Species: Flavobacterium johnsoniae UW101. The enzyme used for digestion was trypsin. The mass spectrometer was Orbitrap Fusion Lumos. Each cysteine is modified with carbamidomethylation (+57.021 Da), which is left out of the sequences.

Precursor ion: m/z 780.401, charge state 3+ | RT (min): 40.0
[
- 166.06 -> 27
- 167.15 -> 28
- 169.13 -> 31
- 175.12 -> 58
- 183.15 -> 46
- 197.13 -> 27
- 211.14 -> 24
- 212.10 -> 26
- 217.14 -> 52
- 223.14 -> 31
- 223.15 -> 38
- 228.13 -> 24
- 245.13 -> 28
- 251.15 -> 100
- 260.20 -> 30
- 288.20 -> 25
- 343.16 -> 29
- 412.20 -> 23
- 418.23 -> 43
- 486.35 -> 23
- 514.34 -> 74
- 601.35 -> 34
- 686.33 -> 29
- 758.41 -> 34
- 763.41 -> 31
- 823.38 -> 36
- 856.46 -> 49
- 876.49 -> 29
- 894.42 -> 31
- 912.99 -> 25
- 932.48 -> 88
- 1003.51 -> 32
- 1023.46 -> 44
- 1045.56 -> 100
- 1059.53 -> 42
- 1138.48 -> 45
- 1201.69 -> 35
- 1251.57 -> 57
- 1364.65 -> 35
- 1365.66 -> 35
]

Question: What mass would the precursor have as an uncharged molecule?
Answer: Evaluating 3 × (m/z − 1.00728) gives 2338.181 Da.

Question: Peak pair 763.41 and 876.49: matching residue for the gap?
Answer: A difference of 113.08 is observed; it matches leucine or isoleucine (L/I), residue mass 113.08.

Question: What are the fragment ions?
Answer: 175.12 -> y1; 686.33 -> y5; 823.38 -> y6; 412.20 -> y6(2+); 894.42 -> y7; 1023.46 -> y8; 1138.48 -> y9; 1251.57 -> y10; 1364.65 -> y11; 251.15 -> b2; 763.41 -> b7; 876.49 -> b8; 223.15 -> a2; 343.16 -> internal LDN; 1365.66 -> y11 M+1

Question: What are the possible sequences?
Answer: LHLDNIGLVIIDEAHYNSFR
Estimated confidence: firm

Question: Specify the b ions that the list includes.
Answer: b2, b7 and b8.

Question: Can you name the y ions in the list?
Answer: y1, y5, y6, y7, y8, y9, y10 and y11.